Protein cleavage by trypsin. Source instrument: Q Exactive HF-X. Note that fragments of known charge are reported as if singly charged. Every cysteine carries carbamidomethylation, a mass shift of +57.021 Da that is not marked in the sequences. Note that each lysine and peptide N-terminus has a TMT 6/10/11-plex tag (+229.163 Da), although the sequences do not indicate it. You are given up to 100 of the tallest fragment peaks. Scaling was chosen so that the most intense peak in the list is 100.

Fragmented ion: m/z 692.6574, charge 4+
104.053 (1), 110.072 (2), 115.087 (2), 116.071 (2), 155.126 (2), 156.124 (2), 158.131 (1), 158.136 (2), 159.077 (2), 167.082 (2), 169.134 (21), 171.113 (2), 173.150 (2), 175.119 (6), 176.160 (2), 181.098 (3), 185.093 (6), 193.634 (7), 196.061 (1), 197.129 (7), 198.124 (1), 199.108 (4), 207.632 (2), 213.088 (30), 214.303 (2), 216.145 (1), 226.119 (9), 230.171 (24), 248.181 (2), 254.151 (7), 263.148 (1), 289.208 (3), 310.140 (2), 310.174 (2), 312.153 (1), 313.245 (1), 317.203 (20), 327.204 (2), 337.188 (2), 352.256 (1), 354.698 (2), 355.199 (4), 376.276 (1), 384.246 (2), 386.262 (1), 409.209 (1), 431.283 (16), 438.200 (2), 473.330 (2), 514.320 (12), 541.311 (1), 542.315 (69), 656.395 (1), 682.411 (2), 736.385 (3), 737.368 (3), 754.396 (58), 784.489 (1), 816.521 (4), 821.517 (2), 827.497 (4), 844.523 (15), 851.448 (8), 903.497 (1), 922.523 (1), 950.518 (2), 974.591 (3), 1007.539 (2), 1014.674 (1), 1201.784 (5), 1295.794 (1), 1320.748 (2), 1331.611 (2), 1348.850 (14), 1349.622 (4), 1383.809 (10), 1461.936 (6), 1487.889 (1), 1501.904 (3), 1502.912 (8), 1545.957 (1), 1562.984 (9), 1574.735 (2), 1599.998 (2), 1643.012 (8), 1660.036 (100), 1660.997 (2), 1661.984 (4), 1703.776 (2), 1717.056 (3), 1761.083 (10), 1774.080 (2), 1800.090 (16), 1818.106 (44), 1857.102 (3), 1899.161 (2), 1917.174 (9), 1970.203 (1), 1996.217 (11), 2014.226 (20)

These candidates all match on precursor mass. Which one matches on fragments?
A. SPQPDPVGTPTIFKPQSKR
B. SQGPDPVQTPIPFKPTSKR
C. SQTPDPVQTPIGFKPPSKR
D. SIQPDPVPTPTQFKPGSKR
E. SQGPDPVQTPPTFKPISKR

The answer is SPQPDPVGTPTIFKPQSKR, option A. Looking at matched b and y ions, we get 17 for A, 2 for B, 2 for C, 2 for D and 2 for E.

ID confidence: almost certain
Fragment ions: y1 175.119 | y5 844.523 | y6 1201.784 | y7 1348.850 | y8 1461.936 | y9 1562.984 | y10 1660.036 | y11 1761.083 | y12 1818.106 | y13 1917.174 | y14 2014.226 | b1 317.203 | b3 542.315 | b5 754.396 | b6 851.448 | b7 950.518 | b8 1007.539 | y5-NH3 827.497 | y9-NH3 1545.957 | y10-NH3 1643.012 | y10-H2O++ 821.517 | y12-H2O 1800.090 | y13-H2O 1899.161 | y14-H2O 1996.217 | b5-H2O 736.385 | b5-NH3 737.368 | a1 289.208 | a2 386.262 | a3 514.320 | a7 922.523 | internal GT 159.077 | internal PV-CO 169.134 | internal TP-CO 171.113 | internal TP-H2O 181.098 | internal PD-CO 185.093 | internal PV 197.129 | internal PQ-CO 198.124 | internal TP 199.108 | internal PD 213.088 | internal PQ 226.119 | internal PVG 254.151 | internal PDP 310.140 | internal PVGT 355.199 | internal PDPV 409.209 | internal PQPD 438.200 | internal PTIFK 816.521 | whole tag 230.171